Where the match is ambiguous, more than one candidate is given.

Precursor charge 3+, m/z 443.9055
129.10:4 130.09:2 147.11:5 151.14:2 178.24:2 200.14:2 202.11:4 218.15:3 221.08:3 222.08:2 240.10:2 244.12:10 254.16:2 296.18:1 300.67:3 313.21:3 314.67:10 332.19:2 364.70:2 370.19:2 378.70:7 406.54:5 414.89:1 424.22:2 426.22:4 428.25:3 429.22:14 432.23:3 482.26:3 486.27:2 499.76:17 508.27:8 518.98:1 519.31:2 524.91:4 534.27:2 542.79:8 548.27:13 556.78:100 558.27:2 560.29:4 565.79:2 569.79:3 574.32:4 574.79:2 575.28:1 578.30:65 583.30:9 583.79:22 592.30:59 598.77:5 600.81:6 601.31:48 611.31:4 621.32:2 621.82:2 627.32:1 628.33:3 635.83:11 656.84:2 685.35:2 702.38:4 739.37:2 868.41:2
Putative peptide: RRWEQELNAK [99%]
Elemental formula: C57H92N20O17; Calculated monoisotopic mass: 1328.6949 Da; Mass error: -0.2 ppm; Matched intensity: 66%; Bonds covered: 6 of 9; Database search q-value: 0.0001; Order not fixed by the main ion series: W3-E4, E6-L7
Fragment ions:
129.10 4 y1-H2O
130.09 2 y1-NH3
147.11 5 y1
151.14 2 ?
178.24 2 ?
200.14 2 y2-H2O
202.11 4 ?
218.15 3 y2
221.08 3 ?
222.08 2 ?
240.10 2 ?
244.12 10 ?
254.16 2 ?
296.18 1 b2-NH3
300.67 3 ?
313.21 3 b2
314.67 10 b4^2
332.19 2 y3
364.70 2 ?
370.19 2 b5-NH3^2
378.70 7 b5^2
406.54 5 ?
414.89 1 ?
424.22 2 ?
426.22 4 ?
428.25 3 y4-NH3
429.22 14 ?
432.23 3 ?
482.26 3 b3-NH3
486.27 2 ?
499.76 17 b7^2
508.27 8 ?
518.98 1 ?
519.31 2 ?
524.91 4 ?
534.27 2 ?
542.79 8 ?
548.27 13 b8-NH3^2
556.78 100 b8^2
558.27 2 ?
560.29 4 ?
565.79 2 ?
569.79 3 ?
574.32 4 y5
574.79 2 ?
575.28 1 ?
578.30 65 y9-H2O^2
583.30 9 b9-H2O^2
583.79 22 b9-NH3^2
592.30 59 b9^2
598.77 5 ?
600.81 6 ?
601.31 48 ?
611.31 4 b4-NH3
621.32 2 ?
621.82 2 ?
627.32 1 ?
628.33 3 b4
635.83 11 ?
656.84 2 ?
685.35 2 y6-NH3
702.38 4 y6
739.37 2 b5-NH3
868.41 2 b6-NH3

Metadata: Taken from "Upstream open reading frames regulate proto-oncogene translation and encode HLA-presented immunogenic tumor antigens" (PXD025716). Source species: Homo sapiens. Conditions of this sample: material: CD34-enriched hematopoietic progenitor cells from mobilized blood; clinical group: benign (no hematological malignancy); extract: HLA class I peptides (W6/32 immunoaffinity); method: nano-LC-MS/MS, Orbitrap Fusion Lumos, CID, positive. Note that the peptides were measured with no protease digestion. Fragmentation mode: CID.